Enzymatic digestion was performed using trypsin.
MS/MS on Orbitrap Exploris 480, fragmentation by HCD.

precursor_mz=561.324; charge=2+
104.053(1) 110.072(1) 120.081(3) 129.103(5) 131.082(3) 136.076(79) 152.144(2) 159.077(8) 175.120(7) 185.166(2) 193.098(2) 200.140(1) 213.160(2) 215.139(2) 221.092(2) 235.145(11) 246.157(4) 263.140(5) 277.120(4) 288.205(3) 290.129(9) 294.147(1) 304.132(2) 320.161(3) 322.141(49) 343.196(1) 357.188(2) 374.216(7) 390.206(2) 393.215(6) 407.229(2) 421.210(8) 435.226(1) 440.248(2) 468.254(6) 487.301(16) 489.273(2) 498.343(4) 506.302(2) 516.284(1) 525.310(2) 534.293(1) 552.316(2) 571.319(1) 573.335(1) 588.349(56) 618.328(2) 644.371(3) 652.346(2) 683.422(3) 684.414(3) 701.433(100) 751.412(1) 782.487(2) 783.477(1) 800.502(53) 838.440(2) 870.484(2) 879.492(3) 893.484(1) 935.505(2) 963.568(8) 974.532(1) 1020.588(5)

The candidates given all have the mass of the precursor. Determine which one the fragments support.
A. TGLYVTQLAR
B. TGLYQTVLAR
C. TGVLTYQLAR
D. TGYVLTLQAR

Select D (TGYVLTLQAR).

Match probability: 99%
Marked peaks:
  131.08 a2
  136.08 imm Y
  159.08 b2
  175.12 y1
  185.17 VL-CO internal
  193.10 GY-CO internal
  213.16 VL internal
  215.14 LT internal
  221.09 GY internal
  235.15 YV-CO internal
  246.16 y2
  263.14 YV internal
  294.15 a3
  304.13 b3-H2O
  320.16 GYV internal
  322.14 b3
  357.19 y3-NH3
  374.22 y3
  393.22 a4
  421.21 b4
  487.30 y4
  506.30 a5
  516.28 b5-H2O
  534.29 b5
  552.32 prec-H2O++
  571.32 y5-NH3
  588.35 y5
  683.42 y6-H2O
  701.43 y6
  782.49 y7-H2O
  783.48 y7-NH3
  800.50 y7
  963.57 y8
  1020.59 y9